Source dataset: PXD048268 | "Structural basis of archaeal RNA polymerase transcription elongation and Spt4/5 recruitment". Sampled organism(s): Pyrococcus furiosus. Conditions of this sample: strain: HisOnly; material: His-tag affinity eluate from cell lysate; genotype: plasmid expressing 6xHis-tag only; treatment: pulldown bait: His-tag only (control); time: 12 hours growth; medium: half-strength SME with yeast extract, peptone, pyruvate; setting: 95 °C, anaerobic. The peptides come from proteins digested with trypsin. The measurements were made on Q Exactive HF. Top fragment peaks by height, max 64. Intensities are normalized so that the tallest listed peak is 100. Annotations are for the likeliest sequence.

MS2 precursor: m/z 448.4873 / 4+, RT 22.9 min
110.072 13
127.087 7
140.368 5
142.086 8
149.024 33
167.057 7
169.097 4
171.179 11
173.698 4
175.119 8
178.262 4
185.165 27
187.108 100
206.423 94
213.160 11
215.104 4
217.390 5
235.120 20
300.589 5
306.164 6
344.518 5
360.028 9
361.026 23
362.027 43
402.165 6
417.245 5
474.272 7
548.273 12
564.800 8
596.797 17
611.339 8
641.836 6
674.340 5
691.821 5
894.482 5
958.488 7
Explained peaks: 175.119 y1 | 474.272 y4 | 306.164 y5(2+) | 958.488 y8 | 548.273 y9(2+) | 596.797 y10(2+) | 215.104 b2 | 894.482 y8-CH4SO | 564.800 y10-CH4SO(2+) | 674.340 y12-NH3(2+) | 187.108 a2 | 110.072 imm. H
Best candidate: DVIVATPHM(+15.99)TVHEVAR
ID confidence: probable
Modified residues: oxidation on M9
Error: +3.1 ppm
Share of listed intensity explained: 35%
Backbone bonds with an ion: 7 of 15
Protein match: CBS domain-containing protein (PFDSM3638_09190, A0A5C0XRM8)
Position in protein: 230-245
Precursor neutral mass: 1789.920 Da